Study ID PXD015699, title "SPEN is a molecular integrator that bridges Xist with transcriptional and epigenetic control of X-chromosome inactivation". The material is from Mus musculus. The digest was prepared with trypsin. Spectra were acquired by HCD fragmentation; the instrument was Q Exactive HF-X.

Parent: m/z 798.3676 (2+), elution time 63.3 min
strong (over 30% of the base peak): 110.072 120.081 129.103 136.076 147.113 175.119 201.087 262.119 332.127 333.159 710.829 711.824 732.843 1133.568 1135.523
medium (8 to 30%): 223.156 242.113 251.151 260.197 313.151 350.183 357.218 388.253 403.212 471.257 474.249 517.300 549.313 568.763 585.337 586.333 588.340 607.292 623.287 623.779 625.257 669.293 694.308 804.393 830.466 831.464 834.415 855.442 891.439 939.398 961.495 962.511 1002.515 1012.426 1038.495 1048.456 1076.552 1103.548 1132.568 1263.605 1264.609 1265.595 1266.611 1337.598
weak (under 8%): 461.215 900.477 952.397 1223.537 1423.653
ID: FNAQPVGDCDFNIR, probability 0.90
Modifications: none | Formula: C69H102N20O22S | Monoisotopic mass: 1594.7198 Da | Error: +0.5 ppm | Matched intensity: 24% | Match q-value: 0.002 | Protein: mRNA-capping enzyme (Rngtt, O55236) | Species: Mus musculus | Order taken from the database: F1-N2, P5-V6, G7-D10, F11-I13
Identified fragments:
ion	m/z
F immonium	120.081
y1	175.119
b2	262.119
b3	333.159
b4	461.215
y4	549.313
y11-H2O(2+)	623.287
y11-NH3(2+)	623.779
y8	939.398
y10	1135.523
Apparently also in the isolation window: AEMMGNMELAEQLK (2+, m/z 797.87): y1 147.113, b2 201.087, y2 260.197, b3 332.127, y3 388.253, y4 517.300, y5 588.340, y7 830.466, y10 1132.568, y11 1263.605